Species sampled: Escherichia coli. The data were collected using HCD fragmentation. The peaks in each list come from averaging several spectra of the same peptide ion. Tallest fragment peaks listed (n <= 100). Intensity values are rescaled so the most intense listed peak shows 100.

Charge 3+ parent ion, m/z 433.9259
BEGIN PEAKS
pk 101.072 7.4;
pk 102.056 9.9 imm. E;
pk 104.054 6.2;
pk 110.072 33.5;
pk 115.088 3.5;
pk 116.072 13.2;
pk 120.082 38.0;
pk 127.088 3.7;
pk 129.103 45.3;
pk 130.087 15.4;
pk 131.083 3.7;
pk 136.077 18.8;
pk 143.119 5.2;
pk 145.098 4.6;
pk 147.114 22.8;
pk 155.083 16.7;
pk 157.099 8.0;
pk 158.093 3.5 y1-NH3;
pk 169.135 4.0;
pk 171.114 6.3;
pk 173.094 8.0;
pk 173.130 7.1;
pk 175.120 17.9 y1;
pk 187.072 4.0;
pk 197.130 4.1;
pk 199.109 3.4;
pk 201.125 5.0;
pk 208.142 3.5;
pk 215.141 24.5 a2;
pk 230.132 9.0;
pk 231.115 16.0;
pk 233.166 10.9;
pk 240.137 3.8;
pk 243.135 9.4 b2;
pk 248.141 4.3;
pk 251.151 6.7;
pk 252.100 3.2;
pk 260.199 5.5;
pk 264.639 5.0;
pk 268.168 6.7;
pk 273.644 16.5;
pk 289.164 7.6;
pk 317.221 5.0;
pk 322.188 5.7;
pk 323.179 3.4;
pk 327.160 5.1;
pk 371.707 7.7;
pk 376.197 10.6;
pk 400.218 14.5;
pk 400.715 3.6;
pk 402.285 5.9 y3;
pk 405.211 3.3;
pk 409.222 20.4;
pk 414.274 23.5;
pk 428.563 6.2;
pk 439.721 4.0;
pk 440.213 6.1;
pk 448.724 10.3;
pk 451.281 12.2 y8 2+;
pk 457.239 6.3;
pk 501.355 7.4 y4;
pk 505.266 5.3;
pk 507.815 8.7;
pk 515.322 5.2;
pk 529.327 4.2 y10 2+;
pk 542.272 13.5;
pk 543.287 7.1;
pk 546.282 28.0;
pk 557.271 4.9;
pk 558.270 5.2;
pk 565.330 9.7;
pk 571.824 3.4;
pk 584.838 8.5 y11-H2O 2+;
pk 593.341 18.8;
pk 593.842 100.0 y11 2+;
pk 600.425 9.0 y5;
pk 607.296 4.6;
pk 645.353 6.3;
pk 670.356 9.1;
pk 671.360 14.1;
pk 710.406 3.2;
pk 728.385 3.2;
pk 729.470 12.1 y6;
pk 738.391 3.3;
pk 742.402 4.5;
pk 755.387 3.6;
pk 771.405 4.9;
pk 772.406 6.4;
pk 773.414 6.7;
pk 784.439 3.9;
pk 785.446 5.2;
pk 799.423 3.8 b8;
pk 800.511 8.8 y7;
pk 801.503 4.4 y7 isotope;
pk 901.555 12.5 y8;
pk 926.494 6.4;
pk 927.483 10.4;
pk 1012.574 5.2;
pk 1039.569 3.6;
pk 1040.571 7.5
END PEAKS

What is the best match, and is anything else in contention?
1) LEGVTAEVVKVR - 0.99

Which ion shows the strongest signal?
Peak at m/z 593.842, assigned y11 2+: the last 11 residues (EGVTAEVVKVR), charge 2+.

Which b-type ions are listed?
b2 and b8.

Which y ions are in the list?
y1, y3, y4, y5, y6, y7, y8, y10 and y11.